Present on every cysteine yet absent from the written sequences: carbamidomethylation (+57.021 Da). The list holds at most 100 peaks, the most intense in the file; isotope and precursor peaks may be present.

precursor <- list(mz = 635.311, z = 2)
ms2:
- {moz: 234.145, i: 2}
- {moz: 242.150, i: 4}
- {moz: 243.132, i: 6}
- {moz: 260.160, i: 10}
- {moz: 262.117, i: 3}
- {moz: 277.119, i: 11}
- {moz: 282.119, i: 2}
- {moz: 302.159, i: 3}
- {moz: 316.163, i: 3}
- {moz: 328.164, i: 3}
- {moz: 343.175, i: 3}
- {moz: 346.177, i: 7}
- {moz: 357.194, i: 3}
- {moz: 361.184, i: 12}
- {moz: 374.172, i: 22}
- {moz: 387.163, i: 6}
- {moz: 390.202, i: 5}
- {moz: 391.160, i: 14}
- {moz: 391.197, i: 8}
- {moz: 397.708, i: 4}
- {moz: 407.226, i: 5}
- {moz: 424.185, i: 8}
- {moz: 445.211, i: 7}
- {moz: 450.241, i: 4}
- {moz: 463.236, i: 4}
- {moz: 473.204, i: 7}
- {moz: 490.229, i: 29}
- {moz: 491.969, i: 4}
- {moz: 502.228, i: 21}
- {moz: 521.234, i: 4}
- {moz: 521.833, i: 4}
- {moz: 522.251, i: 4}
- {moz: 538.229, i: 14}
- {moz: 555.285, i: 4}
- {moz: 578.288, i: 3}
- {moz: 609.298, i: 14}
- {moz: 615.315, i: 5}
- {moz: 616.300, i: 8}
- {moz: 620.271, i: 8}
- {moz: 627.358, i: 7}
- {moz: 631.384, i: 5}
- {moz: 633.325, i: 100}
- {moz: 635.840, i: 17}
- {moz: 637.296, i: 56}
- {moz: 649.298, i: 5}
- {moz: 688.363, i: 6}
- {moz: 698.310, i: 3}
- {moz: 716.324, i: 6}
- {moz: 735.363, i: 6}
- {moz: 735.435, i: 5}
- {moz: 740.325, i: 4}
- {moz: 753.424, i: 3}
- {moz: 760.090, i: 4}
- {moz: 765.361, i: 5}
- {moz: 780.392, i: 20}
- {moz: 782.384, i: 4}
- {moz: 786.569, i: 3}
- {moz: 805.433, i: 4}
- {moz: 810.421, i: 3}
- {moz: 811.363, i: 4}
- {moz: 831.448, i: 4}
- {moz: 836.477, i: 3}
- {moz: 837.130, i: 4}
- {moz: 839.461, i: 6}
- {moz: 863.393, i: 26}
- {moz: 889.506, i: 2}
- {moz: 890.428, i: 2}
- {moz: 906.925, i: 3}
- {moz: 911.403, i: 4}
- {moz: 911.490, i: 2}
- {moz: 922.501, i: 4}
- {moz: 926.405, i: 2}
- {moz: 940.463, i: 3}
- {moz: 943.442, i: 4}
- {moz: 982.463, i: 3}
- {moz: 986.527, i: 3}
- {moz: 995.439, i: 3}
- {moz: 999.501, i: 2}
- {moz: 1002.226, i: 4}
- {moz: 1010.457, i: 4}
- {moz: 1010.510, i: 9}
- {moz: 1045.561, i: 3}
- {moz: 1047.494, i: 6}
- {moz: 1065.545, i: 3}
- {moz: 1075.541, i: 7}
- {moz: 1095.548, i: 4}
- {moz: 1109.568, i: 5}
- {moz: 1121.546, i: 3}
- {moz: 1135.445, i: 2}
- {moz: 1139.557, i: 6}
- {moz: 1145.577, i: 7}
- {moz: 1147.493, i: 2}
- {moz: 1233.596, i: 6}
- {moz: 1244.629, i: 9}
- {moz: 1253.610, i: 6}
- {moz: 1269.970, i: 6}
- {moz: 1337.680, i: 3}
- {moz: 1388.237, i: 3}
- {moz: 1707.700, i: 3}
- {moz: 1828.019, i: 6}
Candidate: VNFEFPEFQL (prob. 98%)
Chemical formula: C62H84N12O17
Calculated mass: 1268.6077 Da
Cleavages seen: 5 of 9
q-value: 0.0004
Taxon: Mus musculus
Cleavage: one end was not made by the enzyme
Fragment assignments: 633.325 y5+ | 637.296 b5+ | 490.229 b4+ | 863.393 b7+ | 374.172 internal-EFP | 502.228 internal-PEFQ | 780.392 y6+ | 538.229 internal-NFEF | 391.160 internal-NFE | 609.298 a5+ | 361.184 b3+ | 277.119 internal-FE | 260.160 y2+ | 616.300 y5-NH3+ | 424.185 internal-FEF | 620.271 b5-NH3+ | 473.204 b4-NH3+ | 243.132 y2-NH3+ | 390.202 y3-NH3+ | 407.226 y3+ | 615.315 y5-H2O+ | 521.234 internal-FEFP | 242.150 y2-H2O+ | 1010.457 b8+ | 262.117 internal-NF | 343.175 b3-H2O+ | 982.463 a8+

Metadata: Taxonomy: Mus musculus. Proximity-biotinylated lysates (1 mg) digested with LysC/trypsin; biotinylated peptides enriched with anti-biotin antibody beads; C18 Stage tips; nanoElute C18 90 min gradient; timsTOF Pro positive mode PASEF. The sample: treatment: proximity-dependent biotinylation of Lima1 interactors; extract: anti-biotin antibody enrichment of biotinylated peptides. The proteins were cleaved with trypsin. Mass spectrometer: timsTOF Pro. Note that fragments of known charge are reported as if singly charged.